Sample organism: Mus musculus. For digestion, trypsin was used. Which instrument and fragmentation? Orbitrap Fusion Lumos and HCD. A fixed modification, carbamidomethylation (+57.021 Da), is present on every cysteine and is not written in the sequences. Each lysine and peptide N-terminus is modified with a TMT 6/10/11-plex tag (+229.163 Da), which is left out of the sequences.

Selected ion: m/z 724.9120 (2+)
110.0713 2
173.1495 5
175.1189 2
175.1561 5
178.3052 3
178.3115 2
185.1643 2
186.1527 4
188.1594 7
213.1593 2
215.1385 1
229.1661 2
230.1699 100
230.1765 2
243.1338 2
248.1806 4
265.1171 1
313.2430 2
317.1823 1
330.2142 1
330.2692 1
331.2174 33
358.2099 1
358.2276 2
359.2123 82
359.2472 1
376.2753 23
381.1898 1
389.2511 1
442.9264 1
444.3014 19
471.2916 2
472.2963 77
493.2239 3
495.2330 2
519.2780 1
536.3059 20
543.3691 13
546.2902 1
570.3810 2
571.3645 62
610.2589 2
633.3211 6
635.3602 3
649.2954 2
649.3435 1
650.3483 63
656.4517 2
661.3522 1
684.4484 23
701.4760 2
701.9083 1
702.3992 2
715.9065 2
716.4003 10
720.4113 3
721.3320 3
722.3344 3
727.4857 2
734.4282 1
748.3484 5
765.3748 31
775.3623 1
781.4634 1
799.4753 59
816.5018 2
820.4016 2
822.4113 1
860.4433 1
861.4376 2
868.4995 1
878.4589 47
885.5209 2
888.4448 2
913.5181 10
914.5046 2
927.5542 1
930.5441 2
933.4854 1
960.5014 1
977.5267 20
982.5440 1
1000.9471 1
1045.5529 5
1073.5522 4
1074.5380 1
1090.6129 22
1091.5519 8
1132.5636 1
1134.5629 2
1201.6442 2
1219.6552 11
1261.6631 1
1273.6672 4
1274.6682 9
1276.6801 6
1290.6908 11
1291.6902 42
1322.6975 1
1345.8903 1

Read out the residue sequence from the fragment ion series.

The uncharged mass of the precursor at m/z 724.9120 (2+) is 1447.809 Da.

y series (read from the C-terminus; start 19.018, water plus a proton):
y1 376.2753: +357.2575 = K(+229.16)
y2 536.3059: +160.0306 = C(+57.02)
y3 650.3483: +114.0424 = N
y4 765.3748: +115.0265 = D
y5 878.4589: +113.0841 = L/I
y6 977.5267: +99.0678 = V
y7 1090.6129: +113.0862 = L/I
Last y ion to whole peptide (MH+): 358.20 = E with the terminal +229.16

b ladder from the N-terminus, baseline proton = 1.007:
b1 359.2123: +358.2050 = E with the terminal +229.16
b2 472.2963: +113.0840 = L/I
b3 571.3645: +99.0682 = V
b4 684.4484: +113.0839 = L/I
b5 799.4753: +115.0269 = D
b6 913.5181: +114.0428 = N
b7 1073.5522: +160.0341 = C(+57.02)
Subtracting water and the last b ion from MH+: 357.25 = K(+229.16)

Assigned peptide ELVLDNCK, theoretical mass 1447.811 Da. Caveat: nothing in these steps tells L from I.

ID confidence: 99%
Identified fragments: 185.1643 internal LV-28, 213.1593 internal LV, 230.1699 intact tag, 331.2174 a1, 359.2123 b1, 359.2472 y1-17, 376.2753 y1, 444.3014 a2, 472.2963 b2, 519.2780 y2-17, 536.3059 y2, 543.3691 a3, 571.3645 b3, 633.3211 y3-17, 650.3483 y3, 656.4517 a4, 684.4484 b4, 715.9065 precursor-18^2+, 716.4003 precursor-17^2+, 748.3484 y4-17, 765.3748 y4, 781.4634 b5-18, 799.4753 b5, 860.4433 y5-18, 861.4376 y5-17, 878.4589 y5, 885.5209 a6, 913.5181 b6, 960.5014 y6-17, 977.5267 y6, 1045.5529 a7, 1073.5522 b7, 1090.6129 y7